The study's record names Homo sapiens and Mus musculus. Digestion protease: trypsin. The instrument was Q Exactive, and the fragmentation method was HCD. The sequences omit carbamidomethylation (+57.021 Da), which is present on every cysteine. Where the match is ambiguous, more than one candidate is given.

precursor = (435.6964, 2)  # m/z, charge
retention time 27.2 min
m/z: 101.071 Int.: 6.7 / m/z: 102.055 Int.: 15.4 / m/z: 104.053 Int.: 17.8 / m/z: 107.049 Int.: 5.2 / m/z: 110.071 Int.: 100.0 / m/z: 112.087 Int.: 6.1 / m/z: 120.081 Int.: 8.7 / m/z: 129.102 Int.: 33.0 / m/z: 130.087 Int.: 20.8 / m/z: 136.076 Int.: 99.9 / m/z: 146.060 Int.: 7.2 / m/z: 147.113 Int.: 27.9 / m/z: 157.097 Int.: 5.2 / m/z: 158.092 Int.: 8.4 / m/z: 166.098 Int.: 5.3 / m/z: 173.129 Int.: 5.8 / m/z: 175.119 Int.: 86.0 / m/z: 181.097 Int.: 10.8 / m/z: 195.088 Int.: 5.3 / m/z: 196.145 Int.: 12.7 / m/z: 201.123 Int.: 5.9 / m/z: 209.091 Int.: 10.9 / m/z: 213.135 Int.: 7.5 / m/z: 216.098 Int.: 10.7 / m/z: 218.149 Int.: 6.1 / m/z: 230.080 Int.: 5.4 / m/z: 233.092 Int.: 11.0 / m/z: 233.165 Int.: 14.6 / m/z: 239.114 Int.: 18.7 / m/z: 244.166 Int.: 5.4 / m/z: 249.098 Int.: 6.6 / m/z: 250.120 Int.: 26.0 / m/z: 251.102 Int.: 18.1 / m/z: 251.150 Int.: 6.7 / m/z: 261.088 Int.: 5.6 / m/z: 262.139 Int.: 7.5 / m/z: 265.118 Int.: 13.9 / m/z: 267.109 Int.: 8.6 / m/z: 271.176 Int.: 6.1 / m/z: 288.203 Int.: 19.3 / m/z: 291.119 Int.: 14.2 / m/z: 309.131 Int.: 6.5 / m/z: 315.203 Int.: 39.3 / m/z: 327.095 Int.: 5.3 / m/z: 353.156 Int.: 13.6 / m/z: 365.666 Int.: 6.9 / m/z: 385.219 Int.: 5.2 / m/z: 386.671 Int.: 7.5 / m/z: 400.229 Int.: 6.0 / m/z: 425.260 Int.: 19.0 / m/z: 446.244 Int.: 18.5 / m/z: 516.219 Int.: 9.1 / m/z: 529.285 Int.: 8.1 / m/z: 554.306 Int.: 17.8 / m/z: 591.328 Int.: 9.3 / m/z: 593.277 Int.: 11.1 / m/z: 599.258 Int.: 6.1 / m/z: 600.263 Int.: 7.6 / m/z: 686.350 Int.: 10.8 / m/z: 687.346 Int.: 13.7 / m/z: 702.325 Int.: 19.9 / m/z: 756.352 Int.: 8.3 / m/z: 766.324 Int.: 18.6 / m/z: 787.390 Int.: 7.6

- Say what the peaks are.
  y1 147.11; y2 218.15; y3 315.20; y4 446.24; y5 593.28; y6 756.35; y1-H2O 129.10; y1-NH3 130.09; y2-NH3 201.12; b2-NH3 261.09; a2 250.12; M immonium 104.05; Y immonium 136.08

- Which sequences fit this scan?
  NYM[+15.9949]MPAK (confidence 0.95)
Another precursor seems to contribute: HTNYTMEHIR (3+, m/z 434.54): y1 175.12; b2 239.11; y2 288.20; b3 353.16; y3 425.26; b4 516.22; y4 554.31